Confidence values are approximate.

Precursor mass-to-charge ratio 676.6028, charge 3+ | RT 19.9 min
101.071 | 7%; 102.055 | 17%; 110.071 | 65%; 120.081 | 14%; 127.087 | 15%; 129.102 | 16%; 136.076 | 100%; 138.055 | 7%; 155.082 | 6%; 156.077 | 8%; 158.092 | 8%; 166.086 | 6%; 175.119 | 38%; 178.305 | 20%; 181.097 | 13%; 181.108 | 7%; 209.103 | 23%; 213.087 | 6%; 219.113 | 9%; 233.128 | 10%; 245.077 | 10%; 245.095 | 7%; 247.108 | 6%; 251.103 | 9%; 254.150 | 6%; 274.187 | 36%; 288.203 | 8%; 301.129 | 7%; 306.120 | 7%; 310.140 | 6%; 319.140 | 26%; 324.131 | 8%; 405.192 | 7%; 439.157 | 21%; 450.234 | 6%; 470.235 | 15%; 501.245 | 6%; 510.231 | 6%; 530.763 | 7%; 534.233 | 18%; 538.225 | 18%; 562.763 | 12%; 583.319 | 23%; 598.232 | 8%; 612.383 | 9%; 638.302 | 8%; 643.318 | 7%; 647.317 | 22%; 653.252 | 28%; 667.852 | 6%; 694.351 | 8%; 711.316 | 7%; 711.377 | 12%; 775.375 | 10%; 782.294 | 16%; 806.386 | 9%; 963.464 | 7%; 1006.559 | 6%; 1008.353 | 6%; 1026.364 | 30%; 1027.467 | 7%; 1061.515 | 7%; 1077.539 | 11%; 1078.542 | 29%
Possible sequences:
1. HADDVDEEDYQLEM[Oxidation]M[Oxidation]R [0.99]
Modified residues: oxidation on M14 and oxidation on M15
Calculated monoisotopic mass: 2026.7884 Da
Error: -0.9 ppm
Backbone bonds with an ion: 10 of 15
From protein: Eukaryotic translation initiation factor 3 subunit H (O3P69_000752, A0AAW0US50)
Protein positions: 77-92
Observed mass: 2026.787 Da
Fragment annotation: {"101.071": "imm. Q", "102.055": "imm. E", "110.071": "imm. H", "136.076": "imm. Y", "158.092": "y1-NH3+", "175.119": "y1+", "181.108": "a2+", "209.103": "b2+", "245.077": "DE internal", "306.120": "b3-H2O+", "324.131": "b3+", "405.192": "y3-CH4SO+", "439.157": "b4+", "510.231": "a5+", "534.233": "y4-CH4SO+", "538.225": "b5+", "598.232": "y4+", "647.317": "y5-CH4SO+", "653.252": "b6+", "711.316": "y5+", "775.375": "y6-CH4SO+", "782.294": "b7+", "1008.353": "b9-H2O+", "1026.364": "b9+"}

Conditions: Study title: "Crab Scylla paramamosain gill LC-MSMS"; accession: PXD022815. Organism: Scylla paramamosain. Digest: trypsin. Spectra were recorded on Orbitrap Fusion Lumos using HCD fragmentation.